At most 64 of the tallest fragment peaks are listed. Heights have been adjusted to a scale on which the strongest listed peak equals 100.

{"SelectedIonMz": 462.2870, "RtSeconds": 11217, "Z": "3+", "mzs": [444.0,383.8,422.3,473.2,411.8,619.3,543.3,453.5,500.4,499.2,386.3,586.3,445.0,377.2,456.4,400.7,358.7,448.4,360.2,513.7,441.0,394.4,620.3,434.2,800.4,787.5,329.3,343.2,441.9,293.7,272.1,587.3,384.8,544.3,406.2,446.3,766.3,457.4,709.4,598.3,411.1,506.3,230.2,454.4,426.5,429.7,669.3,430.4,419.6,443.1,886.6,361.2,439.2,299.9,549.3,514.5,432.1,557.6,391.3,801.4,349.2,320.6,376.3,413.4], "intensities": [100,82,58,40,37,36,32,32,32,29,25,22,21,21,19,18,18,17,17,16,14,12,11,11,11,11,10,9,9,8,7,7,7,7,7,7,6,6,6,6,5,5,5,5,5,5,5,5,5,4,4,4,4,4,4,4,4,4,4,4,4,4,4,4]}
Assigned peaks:
- 272.1: y2
- 383.8: y7^2
- 386.3: y3
- 394.4: b5^2
- 444.0: b6^2
- 456.4: prec-H2O^3
- 499.2: y4
- 500.4: b7^2
- 506.3: b2
- 598.3: y5
- 619.3: b3
- 620.3: b3 13C
- 669.3: y6
- 766.3: y7
- 787.5: b5
- 886.6: b6
Possible identities:
#1 (+229.16)-YLLPAVLNPR: firm
Mods: a TMT 6/10/11-plex tag on the N-terminus
Chemical formula: C63[13C]4H110N15[15N]O15
Theoretical neutral mass: 1383.8441 Da
Precursor error: -3.6 ppm
Residues the ladder does not order: Y1-L2, P9-R10

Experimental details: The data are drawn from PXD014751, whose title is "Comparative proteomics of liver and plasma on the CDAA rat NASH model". Material from Rattus norvegicus was analysed. The digesting enzyme was trypsin. Fragment spectra were generated by CID and measured on Orbitrap Fusion Lumos. Fragment masses are of low resolution, good to about 0.5 m/z.